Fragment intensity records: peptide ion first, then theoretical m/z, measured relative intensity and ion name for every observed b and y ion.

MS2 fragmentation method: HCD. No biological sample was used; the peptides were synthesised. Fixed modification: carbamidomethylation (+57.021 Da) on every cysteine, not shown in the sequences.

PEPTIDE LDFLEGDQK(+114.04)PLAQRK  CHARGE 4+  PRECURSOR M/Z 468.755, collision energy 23
• 229.12 / 29 = b2
• 356.73 / 10 = y6 2+
• 361.55 / 2 = y8 3+
• 376.19 / 15 = b3
• 399.89 / 3 = y9 3+
• 418.90 / 10 = y10 3+
• 431.27 / 2 = y3
• 461.92 / 5 = y11 3+
• 477.80 / 8 = y7 2+
• 489.27 / 4 = b4
• 499.61 / 18 = y12 3+
• 502.31 / 4 = y4
• 541.83 / 10 = y8 2+
• 548.63 / 69 = y13 3+
• 580.78 / 1 = b9 2+
• 586.98 / 44 = y14 3+
• 599.34 / 7 = y9 2+
• 615.39 / 2 = y5
• 618.31 / 2 = b5
• 627.85 / 60 = y10 2+
• 675.33 / 1 = b6
• 692.37 / 100 = y11 2+
• 712.45 / 9 = y6
• 748.91 / 50 = y12 2+

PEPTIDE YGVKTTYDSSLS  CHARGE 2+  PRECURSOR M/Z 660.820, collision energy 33
• 106.05 / 14 = y1
• 219.13 / 86 = y2
• 221.09 / 61 = b2
• 306.17 / 4 = y3
• 320.16 / 26 = b3
• 325.68 / 1 = b6 2+
• 407.21 / 4 = b7 2+
• 448.26 / 18 = b4
• 464.72 / 100 = b8 2+
• 501.24 / 2 = y9 2+
• 508.24 / 21 = b9 2+
• 549.30 / 30 = b5
• 551.76 / 3 = b10 2+
• 650.35 / 36 = b6
• 813.41 / 42 = b7
• 928.44 / 56 = b8
• 1001.48 / 8 = y9
• 1015.47 / 29 = b9
• 1102.51 / 83 = b10
• 1157.57 / 2 = y11

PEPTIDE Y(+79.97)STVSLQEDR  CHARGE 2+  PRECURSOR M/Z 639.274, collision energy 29
• 175.12 / 7 = y1
• 290.15 / 6 = y2
• 331.07 / 12 = b2
• 419.19 / 9 = y3
• 432.12 / 18 = b3
• 531.19 / 2 = b4
• 547.25 / 21 = y4
• 660.33 / 17 = y5
• 747.36 / 100 = y6
• 846.43 / 26 = y7
• 947.48 / 15 = y8
• 1034.51 / 3 = y9

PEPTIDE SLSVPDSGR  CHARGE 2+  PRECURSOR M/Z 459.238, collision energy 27
• 201.12 / 25 = b2
• 266.13 / 14 = y5 2+
• 288.16 / 14 = b3
• 315.66 / 2 = y6 2+
• 319.17 / 16 = y3
• 387.22 / 1 = b4
• 434.20 / 2 = y4
• 531.25 / 100 = y5
• 630.32 / 9 = y6
• 717.35 / 62 = y7

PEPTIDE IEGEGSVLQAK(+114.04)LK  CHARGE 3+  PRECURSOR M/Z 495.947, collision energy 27
• 147.11 / 8 = y1
• 243.13 / 25 = b2
• 260.20 / 13 = y2
• 287.19 / 2 = y4 2+
• 300.16 / 3 = b3
• 351.22 / 6 = y5 2+
• 407.76 / 16 = y6 2+
• 429.20 / 4 = b4
• 457.30 / 1 = y7 2+
• 486.22 / 2 = b5
• 500.81 / 2 = y8 2+
• 502.33 / 32 = y3
• 529.32 / 6 = y9 2+
• 573.25 / 12 = b6
• 573.37 / 100 = y4
• 593.84 / 4 = y10 2+
• 622.35 / 21 = y11 2+
• 672.32 / 43 = b7
• 686.88 / 13 = y12 2+
• 701.43 / 100 = y5
• 785.40 / 6 = b8
• 814.51 / 45 = y6
• 913.58 / 7 = y7
• 984.50 / 2 = b10
• 1000.61 / 2 = y8
• 1057.64 / 6 = y9